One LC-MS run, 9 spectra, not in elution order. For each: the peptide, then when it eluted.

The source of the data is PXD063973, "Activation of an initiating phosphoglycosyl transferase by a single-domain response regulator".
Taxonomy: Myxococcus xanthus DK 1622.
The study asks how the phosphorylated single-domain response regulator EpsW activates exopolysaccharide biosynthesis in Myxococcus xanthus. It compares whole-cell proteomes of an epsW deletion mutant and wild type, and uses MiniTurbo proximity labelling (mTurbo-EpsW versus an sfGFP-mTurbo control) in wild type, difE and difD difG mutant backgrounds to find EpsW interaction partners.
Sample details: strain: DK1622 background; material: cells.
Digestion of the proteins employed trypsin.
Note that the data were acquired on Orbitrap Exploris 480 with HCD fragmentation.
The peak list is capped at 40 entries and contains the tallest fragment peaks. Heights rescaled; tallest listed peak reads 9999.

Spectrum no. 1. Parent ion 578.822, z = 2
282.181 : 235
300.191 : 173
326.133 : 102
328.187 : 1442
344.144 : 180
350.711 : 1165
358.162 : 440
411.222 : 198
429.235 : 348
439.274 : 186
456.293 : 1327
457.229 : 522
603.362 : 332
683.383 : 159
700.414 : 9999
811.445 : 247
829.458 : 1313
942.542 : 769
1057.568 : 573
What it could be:
- VDLEPFPALR (almost certain)
Annotation: 282.181: PAL internal, 300.191: a3+, 328.187: b3+, 350.711: y6++, 358.162: DLE internal, 429.235: a4+, 456.293: y4+, 457.229: b4+, 603.362: y5+, 683.383: y6-NH3+, 700.414: y6+, 811.445: y7-H2O+, 829.458: y7+, 942.542: y8+, 1057.568: y9+
Recorded at 31.2 min

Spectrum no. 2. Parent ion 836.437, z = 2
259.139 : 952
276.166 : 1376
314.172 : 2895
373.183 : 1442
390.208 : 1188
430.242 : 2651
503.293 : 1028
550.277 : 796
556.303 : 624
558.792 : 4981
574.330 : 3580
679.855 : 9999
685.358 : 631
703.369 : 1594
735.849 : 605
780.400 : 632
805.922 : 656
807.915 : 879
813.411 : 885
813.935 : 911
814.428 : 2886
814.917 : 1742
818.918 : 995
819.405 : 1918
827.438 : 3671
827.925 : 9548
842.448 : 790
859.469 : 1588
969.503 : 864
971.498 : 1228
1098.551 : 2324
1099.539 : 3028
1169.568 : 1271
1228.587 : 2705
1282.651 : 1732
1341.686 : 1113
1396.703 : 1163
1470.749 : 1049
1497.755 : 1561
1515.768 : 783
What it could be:
- IAELEQEREALNTR (almost certain)
Annotation: 259.139: y2-NH3+, 276.166: y2+, 314.172: b3+, 373.183: y3-NH3+, 390.208: y3+, 430.242: y7++, 503.293: y4+, 550.277: y9-NH3++, 556.303: b5+, 558.792: y9++, 574.330: y5+, 679.855: y11++, 685.358: y6-H2O+, 703.369: y6+, 813.411: b7+, 827.438: precursor-H2O++, 827.925: precursor-NH3++, 842.448: y7-NH3+, 859.469: y7+, 969.503: b8+, 971.498: y8-NH3+, 1098.551: b9+, 1099.539: y9-NH3+, 1169.568: b10+, 1228.587: y10-NH3+, 1282.651: b11+, 1341.686: y11-NH3+, 1396.703: b12+, 1497.755: b13+
Recorded at 17.9 min

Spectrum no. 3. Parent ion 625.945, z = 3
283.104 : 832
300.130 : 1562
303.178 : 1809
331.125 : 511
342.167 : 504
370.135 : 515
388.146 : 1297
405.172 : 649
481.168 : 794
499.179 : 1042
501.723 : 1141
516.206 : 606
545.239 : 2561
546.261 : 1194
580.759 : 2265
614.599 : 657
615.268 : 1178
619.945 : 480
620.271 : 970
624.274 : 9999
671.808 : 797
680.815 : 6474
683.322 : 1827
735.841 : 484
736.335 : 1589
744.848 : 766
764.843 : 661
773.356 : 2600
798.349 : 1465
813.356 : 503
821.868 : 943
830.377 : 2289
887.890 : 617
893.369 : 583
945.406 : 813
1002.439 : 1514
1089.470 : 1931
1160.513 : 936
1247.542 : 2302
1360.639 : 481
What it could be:
- TDNGQISASGFDHNEQR (almost certain)
Annotation: 300.130: NGQ internal, 303.178: y2+, 331.125: b3+, 342.167: y5++, 370.135: b4-H2O+, 388.146: b4+, 499.179: b5-NH3+, 501.723: y8++, 516.206: b5+, 545.239: y9++, 546.261: y4+, 580.759: y10++, 615.268: y11-H2O++, 619.945: precursor-H2O+++, 620.271: precursor-NH3+++, 624.274: y11++, 671.808: y12-H2O++, 680.815: y12++, 683.322: y5+, 735.841: y13-H2O++, 736.335: y13-NH3++, 744.848: y13++, 764.843: y14-NH3++, 773.356: y14++, 798.349: y6+, 821.868: y15-NH3++, 830.377: y15++, 887.890: y16++, 1002.439: y8+, 1089.470: y9+, 1160.513: y10+, 1247.542: y11+
Recorded at 13.6 min

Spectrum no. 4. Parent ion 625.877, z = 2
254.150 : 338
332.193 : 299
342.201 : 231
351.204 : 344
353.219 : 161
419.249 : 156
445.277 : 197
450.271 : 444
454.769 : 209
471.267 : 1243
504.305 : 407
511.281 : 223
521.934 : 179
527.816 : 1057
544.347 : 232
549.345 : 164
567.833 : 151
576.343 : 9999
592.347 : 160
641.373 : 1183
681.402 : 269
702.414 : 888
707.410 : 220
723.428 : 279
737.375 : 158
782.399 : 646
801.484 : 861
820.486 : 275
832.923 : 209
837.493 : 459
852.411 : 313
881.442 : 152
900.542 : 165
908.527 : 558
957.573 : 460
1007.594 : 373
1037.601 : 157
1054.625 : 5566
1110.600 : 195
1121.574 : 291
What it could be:
- VPPGVVGTVINAK (almost certain)
Annotation: 254.150: PGV internal, 332.193: y3+, 351.204: b4+, 353.219: PGVV internal, 445.277: y4+, 450.271: b5+, 527.816: y11++, 544.347: y5+, 549.345: b6+, 567.833: y12-NH3++, 576.343: y12++, 702.414: y7+, 707.410: b8+, 801.484: y8+, 957.573: y10+, 1037.601: y11-NH3+, 1054.625: y11+
Another precursor seems to contribute: GALTATHLGGAGNLGLPQAR, charge 3, m/z 625.68; its peaks: 471.267: y4+, 641.373: y6+, 1110.600: y12+, 1121.574: b13+
Recorded at 23.7 min

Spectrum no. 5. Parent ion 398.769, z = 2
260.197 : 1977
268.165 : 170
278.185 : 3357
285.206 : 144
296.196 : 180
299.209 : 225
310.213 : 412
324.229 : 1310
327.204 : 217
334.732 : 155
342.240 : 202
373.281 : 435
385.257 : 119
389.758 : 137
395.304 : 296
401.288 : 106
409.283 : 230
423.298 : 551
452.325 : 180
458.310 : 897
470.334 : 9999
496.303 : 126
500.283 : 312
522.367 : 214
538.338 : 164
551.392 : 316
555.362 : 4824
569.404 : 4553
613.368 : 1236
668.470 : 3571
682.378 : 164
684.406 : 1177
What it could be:
- GAVVPLLK (almost certain)
Annotation: 260.197: y2+, 285.206: y5++, 296.196: VVP internal, 299.209: a4+, 310.213: VPL internal, 324.229: PLL internal, 327.204: b4+, 373.281: y3+, 409.283: VVPL internal, 423.298: VPLL internal, 452.325: y4-H2O+, 470.334: y4+, 569.404: y5+, 668.470: y6+
Recorded at 24.8 min

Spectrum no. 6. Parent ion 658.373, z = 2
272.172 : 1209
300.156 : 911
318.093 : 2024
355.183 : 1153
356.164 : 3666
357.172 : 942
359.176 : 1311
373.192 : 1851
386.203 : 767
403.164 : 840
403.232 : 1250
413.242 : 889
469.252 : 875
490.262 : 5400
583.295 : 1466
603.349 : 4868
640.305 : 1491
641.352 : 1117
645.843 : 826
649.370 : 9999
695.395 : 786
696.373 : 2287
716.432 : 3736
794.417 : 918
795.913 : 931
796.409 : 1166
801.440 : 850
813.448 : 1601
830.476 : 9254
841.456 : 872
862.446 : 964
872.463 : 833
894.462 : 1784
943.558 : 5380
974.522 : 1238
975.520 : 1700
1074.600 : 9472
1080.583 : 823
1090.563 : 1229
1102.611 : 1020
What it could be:
- QIMLNLLSNAAK (almost certain)
Annotation: 355.183: b3-H2O+, 356.164: b3-NH3+, 359.176: MLN internal, 373.192: b3+, 386.203: y4-NH3+, 403.232: y4+, 469.252: b4-NH3+, 490.262: y5+, 583.295: b5-NH3+, 603.349: y6+, 649.370: precursor-H2O++, 695.395: b6-H2O+, 696.373: b6-NH3+, 716.432: y7+, 813.448: y8-NH3+, 830.476: y8+, 943.558: y9+, 1074.600: y10+, 1080.583: b10-H2O+
Recorded at 31.5 min

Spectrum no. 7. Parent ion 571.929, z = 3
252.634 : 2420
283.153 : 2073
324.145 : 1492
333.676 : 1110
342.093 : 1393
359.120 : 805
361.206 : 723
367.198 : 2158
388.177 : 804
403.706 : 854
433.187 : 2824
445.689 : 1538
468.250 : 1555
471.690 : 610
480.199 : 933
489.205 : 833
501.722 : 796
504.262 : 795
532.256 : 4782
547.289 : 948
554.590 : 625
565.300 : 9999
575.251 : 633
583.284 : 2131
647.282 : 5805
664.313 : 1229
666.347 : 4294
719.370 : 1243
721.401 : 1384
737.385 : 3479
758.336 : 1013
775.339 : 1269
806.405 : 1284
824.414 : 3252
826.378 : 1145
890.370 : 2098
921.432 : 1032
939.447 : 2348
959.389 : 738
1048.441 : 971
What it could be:
- RM(ox)EVDQDSATPTYGK (almost certain)
Annotation: 283.153: y5++, 324.145: b5++, 333.676: y6++, 359.120: DQD internal, 367.198: y3+, 388.177: b6++, 403.706: y8-H2O++, 433.187: b3+, 445.689: b7++, 468.250: y4+, 480.199: b8-H2O++, 489.205: b8++, 504.262: a4+, 532.256: b4+, 547.289: y5-H2O+, 565.300: y5+, 575.251: b10++, 583.284: b5-CH4SO+, 647.282: b5+, 666.347: y6+, 719.370: y7-H2O+, 737.385: y7+, 775.339: b6+, 806.405: y8-H2O+, 824.414: y8+, 890.370: b7+, 921.432: y9-H2O+, 939.447: y9+, 959.389: b8-H2O+, 1048.441: b9+
Recorded at 11.0 min

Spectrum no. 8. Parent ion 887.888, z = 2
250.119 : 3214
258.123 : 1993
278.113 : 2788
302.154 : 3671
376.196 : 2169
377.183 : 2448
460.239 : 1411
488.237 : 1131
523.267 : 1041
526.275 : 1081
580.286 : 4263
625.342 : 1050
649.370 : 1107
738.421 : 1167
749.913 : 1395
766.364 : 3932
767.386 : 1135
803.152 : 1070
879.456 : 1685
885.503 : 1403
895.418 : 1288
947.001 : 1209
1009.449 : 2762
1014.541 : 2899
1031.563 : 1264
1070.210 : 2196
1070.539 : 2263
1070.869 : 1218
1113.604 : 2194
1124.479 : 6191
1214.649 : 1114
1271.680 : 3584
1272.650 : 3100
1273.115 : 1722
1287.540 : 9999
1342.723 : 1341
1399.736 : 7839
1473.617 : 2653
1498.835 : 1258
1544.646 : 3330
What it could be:
- VMAWYDNEWGFSNR (almost certain)
Annotation: 258.123: AW internal, 302.154: b3+, 376.196: y3+, 460.239: a4+, 488.237: b4+, 523.267: y4+, 580.286: y5+, 766.364: y6+, 895.418: y7+, 1009.449: y8+, 1124.479: y9+, 1287.540: y10+, 1473.617: y11+, 1544.646: y12+
Recorded at 31.9 min

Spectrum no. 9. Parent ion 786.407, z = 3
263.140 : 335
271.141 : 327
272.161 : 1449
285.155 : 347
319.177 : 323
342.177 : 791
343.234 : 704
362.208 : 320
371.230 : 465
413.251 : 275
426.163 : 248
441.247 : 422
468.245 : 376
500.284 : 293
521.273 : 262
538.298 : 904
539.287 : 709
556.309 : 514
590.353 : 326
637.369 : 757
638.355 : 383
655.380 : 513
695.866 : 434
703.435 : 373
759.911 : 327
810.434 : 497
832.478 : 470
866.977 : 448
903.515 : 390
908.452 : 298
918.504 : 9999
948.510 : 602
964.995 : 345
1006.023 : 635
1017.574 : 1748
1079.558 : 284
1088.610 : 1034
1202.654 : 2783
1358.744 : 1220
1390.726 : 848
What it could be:
- AGAFDYITKPFDQAELSSVVAK (almost certain)
Annotation: 590.353: y6+, 695.866: y13++, 703.435: y7+, 759.911: y14++, 810.434: y15++, 832.478: y8+, 866.977: y16++, 903.515: y9+, 948.510: y17++, 1006.023: y18++, 1079.558: y19++, 1390.726: y13+
Another precursor seems to contribute: TIGVNAVPTFVLGER, charge 2, m/z 786.94; its peaks: 272.161: b3+, 371.230: b4+, 556.309: b6+, 655.380: b7+, 918.504: y8+, 1017.574: y9+, 1088.610: y10+, 1202.654: y11+, 1358.744: y13+
Recorded at 33.2 min